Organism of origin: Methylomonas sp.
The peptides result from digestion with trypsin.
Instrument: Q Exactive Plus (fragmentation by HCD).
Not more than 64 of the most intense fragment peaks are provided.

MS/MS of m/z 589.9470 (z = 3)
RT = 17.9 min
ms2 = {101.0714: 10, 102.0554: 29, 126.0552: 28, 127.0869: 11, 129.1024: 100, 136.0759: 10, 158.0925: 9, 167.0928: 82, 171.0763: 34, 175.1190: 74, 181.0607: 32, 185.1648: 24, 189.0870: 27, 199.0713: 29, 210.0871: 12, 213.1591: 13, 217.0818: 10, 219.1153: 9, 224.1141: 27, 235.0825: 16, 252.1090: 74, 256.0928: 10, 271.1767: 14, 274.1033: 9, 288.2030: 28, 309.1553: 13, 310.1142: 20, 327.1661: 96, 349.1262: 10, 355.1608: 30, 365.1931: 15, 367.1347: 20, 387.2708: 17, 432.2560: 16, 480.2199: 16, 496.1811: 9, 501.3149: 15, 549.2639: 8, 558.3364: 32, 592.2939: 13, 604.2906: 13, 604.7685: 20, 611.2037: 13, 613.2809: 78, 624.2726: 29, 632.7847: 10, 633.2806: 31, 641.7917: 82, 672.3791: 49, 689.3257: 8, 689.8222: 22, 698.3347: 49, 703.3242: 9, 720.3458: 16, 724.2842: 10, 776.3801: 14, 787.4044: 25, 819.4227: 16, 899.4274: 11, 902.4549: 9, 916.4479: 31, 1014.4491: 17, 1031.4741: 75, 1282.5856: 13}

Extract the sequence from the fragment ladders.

The precursor is at m/z 589.9470, its charge is 3+, and its neutral mass is 1766.819 Da.

y ladder from the C-terminus, baseline water + proton = 19.018:
y1 175.1190: +156.1012 = R
y2 288.2030: +113.0840 = L/I
y3 387.2708: +99.0678 = V
y4 501.3149: +114.0441 = N
y5 558.3364: +57.0215 = G
y6 672.3791: +114.0427 = N
y7 787.4044: +115.0253 = D
y8 916.4479: +129.0435 = E
y9 1031.4741: +115.0262 = D
y11 1282.5856: +251.1115 = a gap consistent with H + N
Between the last y ion and the whole peptide (MH+): 485.24 = an unread stretch

b fragments, read from the N-terminus, starting with one proton (1.007):
b2 217.0818: +216.0745 = a gap consistent with D + T, or E + S
b3 274.1033: +57.0215 = G

From b 274.1033, y 1282.5856 and the neutral mass: 212.14 = a gap consistent with L/I + V

Together the steps give <216.0745>G<212.14><251.1115>DEDNGNVLR, with each open stretch written as its mass. Leu and Ile weigh the same, so both are written L.

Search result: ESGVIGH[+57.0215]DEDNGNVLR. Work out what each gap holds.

- ES: calculated 216.075, observed 216.0745
- VI: calculated 212.152, observed 212.14
- GH[+57.0215]: calculated 251.102, observed 251.1115
Whole peptide: calculated 1766.818 Da, measured 1766.819.

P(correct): 0.90
What each peak is: [(102.0554, "a1"), (158.0925, "y1-NH3"), (175.1190, "y1"), (185.1648, "int(VI-CO)"), (189.0870, "a2"), (199.0713, "b2-H2O"), (213.1591, "int(VI)"), (217.0818, "b2"), (224.1141, "int(GH[+57.0215]-CO)"), (252.1090, "int(GH[+57.0215])"), (256.0928, "b3-H2O"), (271.1767, "y2-NH3"), (274.1033, "b3"), (288.2030, "y2"), (310.1142, "int(H[+57.0215]D)"), (355.1608, "b4-H2O"), (365.1931, "int(IGH[+57.0215])"), (367.1347, "int(GH[+57.0215]D)"), (387.2708, "y3"), (480.2199, "int(IGH[+57.0215]D)"), (496.1811, "int(GH[+57.0215]DE)"), (501.3149, "y4"), (558.3364, "y5"), (604.7685, "y10-NH3++"), (613.2809, "y10++"), (632.7847, "y11-H2O++"), (633.2806, "y11-NH3++"), (641.7917, "y11++"), (672.3791, "y6"), (689.3257, "y12-H2O++"), (689.8222, "y12-NH3++"), (698.3347, "y12++"), (776.3801, "y14++"), (787.4044, "y7"), (899.4274, "y8-NH3"), (916.4479, "y8"), (1014.4491, "y9-NH3"), (1031.4741, "y9"), (1282.5856, "y11")]